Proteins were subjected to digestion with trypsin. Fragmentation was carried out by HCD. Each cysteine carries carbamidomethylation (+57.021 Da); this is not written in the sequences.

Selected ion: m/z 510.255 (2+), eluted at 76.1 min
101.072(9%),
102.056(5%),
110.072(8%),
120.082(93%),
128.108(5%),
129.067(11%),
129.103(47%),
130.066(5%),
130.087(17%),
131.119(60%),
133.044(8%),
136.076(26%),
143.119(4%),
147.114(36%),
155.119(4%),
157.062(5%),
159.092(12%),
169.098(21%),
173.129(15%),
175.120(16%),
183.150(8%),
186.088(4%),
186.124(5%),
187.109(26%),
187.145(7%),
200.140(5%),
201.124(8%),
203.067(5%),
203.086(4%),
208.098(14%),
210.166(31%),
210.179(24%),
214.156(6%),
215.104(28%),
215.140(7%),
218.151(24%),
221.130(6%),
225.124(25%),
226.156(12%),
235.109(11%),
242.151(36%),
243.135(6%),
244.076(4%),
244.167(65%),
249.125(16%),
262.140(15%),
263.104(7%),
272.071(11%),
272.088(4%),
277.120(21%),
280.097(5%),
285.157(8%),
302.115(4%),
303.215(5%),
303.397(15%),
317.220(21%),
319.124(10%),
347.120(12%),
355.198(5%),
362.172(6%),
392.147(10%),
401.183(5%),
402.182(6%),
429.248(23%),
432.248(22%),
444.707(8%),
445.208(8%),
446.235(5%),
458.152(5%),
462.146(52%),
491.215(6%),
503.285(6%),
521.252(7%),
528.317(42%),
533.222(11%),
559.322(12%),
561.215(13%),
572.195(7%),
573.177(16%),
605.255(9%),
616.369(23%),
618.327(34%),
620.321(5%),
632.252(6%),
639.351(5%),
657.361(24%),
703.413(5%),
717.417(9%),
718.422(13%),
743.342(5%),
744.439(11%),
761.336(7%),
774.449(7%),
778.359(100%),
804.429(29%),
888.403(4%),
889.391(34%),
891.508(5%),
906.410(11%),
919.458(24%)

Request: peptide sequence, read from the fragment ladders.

Precursor (2+) at m/z 510.255: neutral mass 1018.495 Da.

y ions in order from the C-terminus, measured from water plus a proton (19.018):
y1 147.114: +128.096 = K
y2 218.151: +71.037 = A
y3 317.220: +99.069 = V
y4 432.248: +115.028 = D
y5 618.327: +186.079 = W
y6 778.359: +160.032 = C(+57.02)
y7 906.410: +128.051 = Q
Remaining mass between the last y ion and MH+: 113.09 = L/I

b fragments, read from the N-terminus, starting with one proton (1.007):
b2 242.151: +241.144 = maybe L/I + Q; order not shown
b3 402.182: +160.031 = C(+57.02)

The assignment is LQCWDVAK, and calculation gives its mass as 1018.491 Da. These steps cannot tell L from I.

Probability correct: 0.99
Ions assigned: 101.072: Imm-Q | 129.103: y1-H2O+ | 130.087: y1-NH3+ | 133.044: Imm-C(cam) | 147.114: y1+ | 159.092: Imm-W | 200.140: y2-H2O+ | 201.124: y2-NH3+ | 214.156: a2+ | 218.151: y2+ | 225.124: b2-NH3+ | 242.151: b2+ | 317.220: y3+ | 401.183: internal WDV | 402.182: b3+ | 432.248: y4+ | 444.707: y7-H2O++ | 445.208: y7-H2O++ iso1 | 462.146: internal CWD | 561.215: internal CWDV | 618.327: y5+ | 761.336: y6-NH3+ | 778.359: y6+ | 888.403: y7-H2O+ | 889.391: y7-NH3+ | 906.410: y7+
Likely also present: VDFEVGQPK [z=2] - 215.104: b2+ | 244.167: y2+ | 362.172: b3+ | 429.248: y4+ | 491.215: b4+ | 528.317: y5+ | 657.361: y6+ | 804.429: y7+ | 919.458: y8+